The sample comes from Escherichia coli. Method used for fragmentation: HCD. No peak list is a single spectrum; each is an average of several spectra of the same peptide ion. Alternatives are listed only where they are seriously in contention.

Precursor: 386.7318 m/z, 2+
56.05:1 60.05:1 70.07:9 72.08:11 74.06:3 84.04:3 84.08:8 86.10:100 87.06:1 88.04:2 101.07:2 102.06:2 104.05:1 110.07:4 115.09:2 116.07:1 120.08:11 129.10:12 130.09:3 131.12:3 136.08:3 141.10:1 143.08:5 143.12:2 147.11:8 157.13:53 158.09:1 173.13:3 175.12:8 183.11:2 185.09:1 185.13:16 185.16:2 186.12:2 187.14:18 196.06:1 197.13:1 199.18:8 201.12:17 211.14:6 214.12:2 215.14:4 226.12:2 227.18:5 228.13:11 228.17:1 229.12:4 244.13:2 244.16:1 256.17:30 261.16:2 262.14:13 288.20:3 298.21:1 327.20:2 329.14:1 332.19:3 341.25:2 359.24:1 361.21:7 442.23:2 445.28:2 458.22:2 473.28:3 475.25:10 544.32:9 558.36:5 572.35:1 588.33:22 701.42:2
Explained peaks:
147.11	y1+ +K
262.14	y2+ +D
361.21	y3+ +V
475.25	y4+ +N
588.33	y5+ +L
701.42	y6+ +L
185.13	b2+ +AL
298.21	b3+ +L
129.10	y1-H2O+
130.09	y1-NH3+
244.13	y2-H2O+
458.22	y4-NH3+
157.13	a2+
186.12	internal-NV-CO
199.18	internal-LL-CO
214.12	internal-NV
227.18	internal-LL
228.13	internal-LN
327.20	internal-LNV
329.14	internal-NVD
442.23	internal-LNVD
72.08	imm(V)
84.08	imm(K-NH3)
86.10	imm(L/I)
87.06	imm(N)
88.04	imm(D)
Peptide candidates: {"ALLNVDK": "very high"}
Modified residues: none
Intensity explained: 62%
Bonds covered: 6 of 6
From protein: Dipeptide transport ATP-binding protein DppD (dppD, P0AAG0)
Residues: 2-8
Protein's organism: Escherichia coli
Stretches of unproven order: none